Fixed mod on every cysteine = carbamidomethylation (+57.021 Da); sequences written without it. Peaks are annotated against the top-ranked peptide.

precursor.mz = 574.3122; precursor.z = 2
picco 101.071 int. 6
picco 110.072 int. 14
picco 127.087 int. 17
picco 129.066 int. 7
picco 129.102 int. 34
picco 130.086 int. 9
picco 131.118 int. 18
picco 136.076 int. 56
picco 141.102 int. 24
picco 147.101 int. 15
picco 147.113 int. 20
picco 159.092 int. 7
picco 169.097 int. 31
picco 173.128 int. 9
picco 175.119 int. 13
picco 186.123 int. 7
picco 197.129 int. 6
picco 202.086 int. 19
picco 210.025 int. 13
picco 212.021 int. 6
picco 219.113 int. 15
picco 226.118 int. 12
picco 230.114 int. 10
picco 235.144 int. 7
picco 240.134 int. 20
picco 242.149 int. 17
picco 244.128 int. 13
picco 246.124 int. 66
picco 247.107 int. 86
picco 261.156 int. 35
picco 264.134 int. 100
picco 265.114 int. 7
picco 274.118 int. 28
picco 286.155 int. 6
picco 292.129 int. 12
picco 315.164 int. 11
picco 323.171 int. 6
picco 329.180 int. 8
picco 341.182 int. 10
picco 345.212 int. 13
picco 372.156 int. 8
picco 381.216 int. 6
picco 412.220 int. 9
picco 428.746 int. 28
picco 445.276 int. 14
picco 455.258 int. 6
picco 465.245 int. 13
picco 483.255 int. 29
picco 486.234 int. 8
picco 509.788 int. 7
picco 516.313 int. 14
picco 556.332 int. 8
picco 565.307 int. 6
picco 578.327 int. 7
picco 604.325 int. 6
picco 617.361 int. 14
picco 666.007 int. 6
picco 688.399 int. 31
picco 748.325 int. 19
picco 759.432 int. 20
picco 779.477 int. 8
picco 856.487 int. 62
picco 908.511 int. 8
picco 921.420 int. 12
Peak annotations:
147.113: y1 +K
261.156: y2 +N
445.276: y4 +AI
516.313: y5 +A
617.361: y6 +T
688.399: y7 +A
759.432: y8 +A
856.487: y9 +P
428.746: y9++
292.129: b2 +QY
129.102: y1-H2O
130.086: y1-NH3
244.128: y2-NH3
274.118: b2-H2O
372.156: b3-NH3
101.071: a1
264.134: a2
565.307: precursor-H2O++
141.102: internal-PA-CO
169.097: internal-PA
240.134: internal-PAA
315.164: internal-AATA
341.182: internal-PAAT
412.220: internal-PAATA
483.255: internal-PAATAA
136.076: Y immonium
Rank 1: QYPAATAAINK
Conf.: confident, 99%
Mods: none
Molecular formula: C51H82N14O16
Monoisotopic mass: 1146.6033 Da
Matched intensity: 55%
Observed mass: 1146.610 Da
Residues whose order the peaks leave open: Q1-Y2, A8-I9

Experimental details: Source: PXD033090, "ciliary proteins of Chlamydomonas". In terms of species, the sample is from Chlamydomonas reinhardtii. Peptides were produced with trypsin as the protease. Instrument used: Q Exactive HF. Fragmentation used: HCD.